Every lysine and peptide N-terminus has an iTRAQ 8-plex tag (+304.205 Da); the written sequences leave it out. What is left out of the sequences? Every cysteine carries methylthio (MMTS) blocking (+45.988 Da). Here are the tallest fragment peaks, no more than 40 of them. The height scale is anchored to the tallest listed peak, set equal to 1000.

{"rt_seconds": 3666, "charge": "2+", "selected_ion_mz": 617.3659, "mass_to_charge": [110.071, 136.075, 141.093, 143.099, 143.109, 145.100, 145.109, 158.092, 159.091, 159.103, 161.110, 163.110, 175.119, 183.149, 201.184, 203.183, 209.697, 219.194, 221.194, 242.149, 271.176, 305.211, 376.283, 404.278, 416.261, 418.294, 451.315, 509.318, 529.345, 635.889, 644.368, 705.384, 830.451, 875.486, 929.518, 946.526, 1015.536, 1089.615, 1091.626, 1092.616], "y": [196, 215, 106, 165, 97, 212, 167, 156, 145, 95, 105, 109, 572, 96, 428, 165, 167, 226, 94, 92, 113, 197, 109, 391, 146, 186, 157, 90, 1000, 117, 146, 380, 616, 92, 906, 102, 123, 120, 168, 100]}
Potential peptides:
1. VWDIGALR (almost certain, 99%)
Chemical formula: C50[13C]7H92N15[15N]O14
Monoisotopic mass: 1232.7184 Da
Error: -0.9 ppm
Bond coverage: 7 of 7
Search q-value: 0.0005
Measured neutral mass: 1232.717 Da
Order not fixed by the main ion series: none
Annotated peaks: 158.092 -> y1-NH3 | 159.091 -> Imm-W | 175.119 -> y1 | 242.149 -> internal IGA | 271.176 -> y2-NH3 | 305.211 -> cleaved tag | 376.283 -> a1 | 404.278 -> b1 | 416.261 -> y4 | 529.345 -> y5 | 644.368 -> y6 | 705.384 -> b3 | 830.451 -> y7 | 875.486 -> b5 | 946.526 -> b6

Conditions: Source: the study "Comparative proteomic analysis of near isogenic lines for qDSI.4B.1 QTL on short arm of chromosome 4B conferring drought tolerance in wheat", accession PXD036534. Derived from Triticum aestivum. For digestion, trypsin was used. Which instrument? Q Exactive HF.